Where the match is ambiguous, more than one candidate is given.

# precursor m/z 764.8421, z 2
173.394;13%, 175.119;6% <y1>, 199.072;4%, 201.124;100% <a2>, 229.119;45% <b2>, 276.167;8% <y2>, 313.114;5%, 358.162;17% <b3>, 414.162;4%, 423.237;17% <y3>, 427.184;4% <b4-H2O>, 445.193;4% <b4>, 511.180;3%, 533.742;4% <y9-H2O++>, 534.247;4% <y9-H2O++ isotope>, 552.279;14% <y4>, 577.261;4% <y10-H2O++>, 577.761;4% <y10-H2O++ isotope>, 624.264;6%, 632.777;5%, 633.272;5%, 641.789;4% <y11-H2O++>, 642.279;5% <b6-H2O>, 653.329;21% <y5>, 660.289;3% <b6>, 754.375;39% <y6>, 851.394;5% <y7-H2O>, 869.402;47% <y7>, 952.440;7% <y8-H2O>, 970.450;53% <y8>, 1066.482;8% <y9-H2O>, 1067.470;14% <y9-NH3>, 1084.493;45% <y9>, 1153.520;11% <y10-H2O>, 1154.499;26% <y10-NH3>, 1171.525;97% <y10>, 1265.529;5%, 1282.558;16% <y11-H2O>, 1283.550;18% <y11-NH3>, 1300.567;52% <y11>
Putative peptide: DIESNTDTTEFTR - 0.99
Mods: none
Monoisotopic mass: 1527.6689 Da
Share of listed intensity explained: 93%
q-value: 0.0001
Protein: Formiminotransferase-cyclodeaminase (FEAC_16140, A0A0D8FTS9)
Protein's organism: Ferrimicrobium acidiphilum
Residues the ladder does not order: D1-I2

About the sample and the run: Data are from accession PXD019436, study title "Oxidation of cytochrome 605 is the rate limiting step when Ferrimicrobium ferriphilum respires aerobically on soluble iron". Species sampled: Ferrimicrobium acidiphilum DSM 19497. Recorded for this sample: run type: fraction series; strain: DSM 19497; material: cells; fraction: basic reverse phase fraction 02. The protease used was trypsin. The instrument was Orbitrap Fusion, and the fragmentation method was HCD.